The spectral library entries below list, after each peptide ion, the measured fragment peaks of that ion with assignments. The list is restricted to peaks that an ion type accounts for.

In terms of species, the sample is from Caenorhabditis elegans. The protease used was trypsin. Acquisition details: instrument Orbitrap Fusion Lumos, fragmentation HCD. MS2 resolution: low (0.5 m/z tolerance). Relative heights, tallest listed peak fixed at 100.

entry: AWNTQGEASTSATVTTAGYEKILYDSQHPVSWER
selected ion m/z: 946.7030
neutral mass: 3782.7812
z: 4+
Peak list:
230.1 [30] <a2>,
258.1 [43] <b2>,
372.1 [19] <b3>,
773.4 [36] <y6>,
913.8 [17] <y24^3>,
944.1 [33] <y15^2>,
1025.5 [36] <y16^2>,
1062.1 [73] <y29^3>,
1089.6 [23] <y18^2>,
1140.2 [23] <y19^2>,
1190.8 [100] <y20^2>,
1240.5 [33] <y10>,
1290.5 [21] <y22^2>,
1326.0 [18] <y23^2>,
1369.9 [20] <y24^2>
Probability correct: 99%